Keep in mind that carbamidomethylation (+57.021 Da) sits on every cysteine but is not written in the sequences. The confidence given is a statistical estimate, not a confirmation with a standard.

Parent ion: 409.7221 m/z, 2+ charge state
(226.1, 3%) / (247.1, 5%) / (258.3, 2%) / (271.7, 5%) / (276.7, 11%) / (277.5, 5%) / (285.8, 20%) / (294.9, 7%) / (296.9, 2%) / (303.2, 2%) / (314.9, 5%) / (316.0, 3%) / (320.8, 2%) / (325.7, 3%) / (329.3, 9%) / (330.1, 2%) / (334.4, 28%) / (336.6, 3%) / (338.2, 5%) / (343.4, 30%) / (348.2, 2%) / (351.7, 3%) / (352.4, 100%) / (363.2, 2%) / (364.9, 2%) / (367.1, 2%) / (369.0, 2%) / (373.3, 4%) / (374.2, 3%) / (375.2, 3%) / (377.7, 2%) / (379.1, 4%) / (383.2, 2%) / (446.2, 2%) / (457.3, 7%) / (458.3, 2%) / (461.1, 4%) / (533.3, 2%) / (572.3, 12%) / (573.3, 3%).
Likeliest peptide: DTRAKLD (near certain, 99%)
Calculated mass: 817.4294 Da
Error: +0.3 ppm
Intensity explained: 49%
Taxon: Schizosaccharomyces pombe
Order not shown by the fragments: T2-R3, A4-K5, L6-D7
Matched peaks:
(226.1, 3%) unknown / (247.1, 5%) y2 / (258.3, 2%) unknown / (271.7, 5%) unknown / (276.7, 11%) unknown / (277.5, 5%) unknown / (285.8, 20%) unknown / (294.9, 7%) unknown / (296.9, 2%) unknown / (303.2, 2%) unknown / (314.9, 5%) unknown / (316.0, 3%) unknown / (320.8, 2%) unknown / (325.7, 3%) unknown / (329.3, 9%) unknown / (330.1, 2%) unknown / (334.4, 28%) unknown / (336.6, 3%) unknown / (338.2, 5%) unknown / (343.4, 30%) b6(2+) or y6-H2O(2+) / (348.2, 2%) unknown / (351.7, 3%) unknown / (352.4, 100%) y6(2+) / (363.2, 2%) unknown / (364.9, 2%) unknown / (367.1, 2%) unknown / (369.0, 2%) unknown / (373.3, 4%) b3 / (374.2, 3%) unknown / (375.2, 3%) unknown / (377.7, 2%) unknown / (379.1, 4%) unknown / (383.2, 2%) unknown / (446.2, 2%) y4 / (457.3, 7%) unknown / (458.3, 2%) unknown / (461.1, 4%) unknown / (533.3, 2%) unknown / (572.3, 12%) b5 / (573.3, 3%) b5+i.

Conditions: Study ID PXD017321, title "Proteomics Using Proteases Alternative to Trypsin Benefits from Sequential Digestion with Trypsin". Taxon: Schizosaccharomyces pombe OY26. Cells lysed in RIPA with protease inhibitors, short in-gel run on 4-12% Bis-Tris gel, reduction/alkylation, in-gel digestion (AspN or GluC, 16 h), C18 StageTip desalting; nanoLC C18 110 min gradient, Orbitrap Elite, top-20 CID in ion trap. Sample conditions: strain: oy26; material: whole cell lysate; extract: in-gel digest with AspN. Digestion was done with Asp-N. MS instrument: LTQ Orbitrap Elite | fragmentation: CID. Fragment tolerance: 0.5 m/z.